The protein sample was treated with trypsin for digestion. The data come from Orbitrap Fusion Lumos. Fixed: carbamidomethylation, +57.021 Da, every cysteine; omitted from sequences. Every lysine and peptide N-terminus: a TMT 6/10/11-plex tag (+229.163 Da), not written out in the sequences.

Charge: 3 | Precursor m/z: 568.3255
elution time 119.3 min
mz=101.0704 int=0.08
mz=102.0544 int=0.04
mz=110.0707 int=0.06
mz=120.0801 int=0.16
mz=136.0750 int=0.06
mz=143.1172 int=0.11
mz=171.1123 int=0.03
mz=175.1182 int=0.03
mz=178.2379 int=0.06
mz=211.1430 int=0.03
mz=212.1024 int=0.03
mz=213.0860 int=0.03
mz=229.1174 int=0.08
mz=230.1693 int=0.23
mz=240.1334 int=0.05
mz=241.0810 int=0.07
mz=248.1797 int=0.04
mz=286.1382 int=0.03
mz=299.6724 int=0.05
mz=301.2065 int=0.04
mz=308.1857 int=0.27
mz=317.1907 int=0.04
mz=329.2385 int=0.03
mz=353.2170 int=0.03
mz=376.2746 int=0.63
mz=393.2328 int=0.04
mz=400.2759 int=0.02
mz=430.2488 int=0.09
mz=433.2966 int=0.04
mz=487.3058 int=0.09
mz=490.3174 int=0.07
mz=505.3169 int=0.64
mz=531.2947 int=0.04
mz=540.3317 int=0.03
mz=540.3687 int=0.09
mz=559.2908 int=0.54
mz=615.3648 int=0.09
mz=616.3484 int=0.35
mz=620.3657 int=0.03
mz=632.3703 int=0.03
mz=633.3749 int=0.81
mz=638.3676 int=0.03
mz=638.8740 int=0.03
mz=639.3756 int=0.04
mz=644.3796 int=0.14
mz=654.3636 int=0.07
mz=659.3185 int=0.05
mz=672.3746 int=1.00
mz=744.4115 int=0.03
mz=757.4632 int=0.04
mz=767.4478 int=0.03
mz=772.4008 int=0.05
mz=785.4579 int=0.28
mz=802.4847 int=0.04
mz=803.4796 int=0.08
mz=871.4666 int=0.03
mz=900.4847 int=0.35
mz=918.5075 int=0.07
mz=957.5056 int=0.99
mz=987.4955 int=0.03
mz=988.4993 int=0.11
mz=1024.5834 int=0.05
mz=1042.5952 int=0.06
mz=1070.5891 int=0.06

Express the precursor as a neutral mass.
Multiplying (m/z − 1.00728) by 3 gives a neutral mass of 1701.955 Da.

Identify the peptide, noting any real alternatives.
AEELLDGIQEK (0.99)

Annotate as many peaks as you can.
101.0704 (immonium Q), 102.0544 (immonium E), 143.1172 (int(GI-28)), 171.1123 (int(GI)), 229.1174 (int(LD)), 230.1693 (tag ion), 286.1382 (int(LDG)), 301.2065 (b1), 308.1857 (y3-18^2), 317.1907 (y3^2), 376.2746 (y1), 430.2488 (b2), 487.3058 (y2-18), 505.3169 (y2), 531.2947 (a3), 559.2908 (b3), 615.3648 (y3-18), 616.3484 (y3-17), 633.3749 (y3), 644.3796 (a4), 654.3636 (b4-18), 672.3746 (b4), 757.4632 (a5), 767.4478 (b5-18), 785.4579 (b5), 803.4796 (y5), 900.4847 (b6), 918.5075 (y6), 957.5056 (b7), 1042.5952 (a8), 1070.5891 (b8)

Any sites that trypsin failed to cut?
No missed cleavages.

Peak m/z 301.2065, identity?
The peak at m/z 301.2065 is assigned to b1, which represents the first residue (A), charge 1+.

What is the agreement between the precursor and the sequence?
The deviation from the calculated m/z of 568.3258 is -0.5 ppm.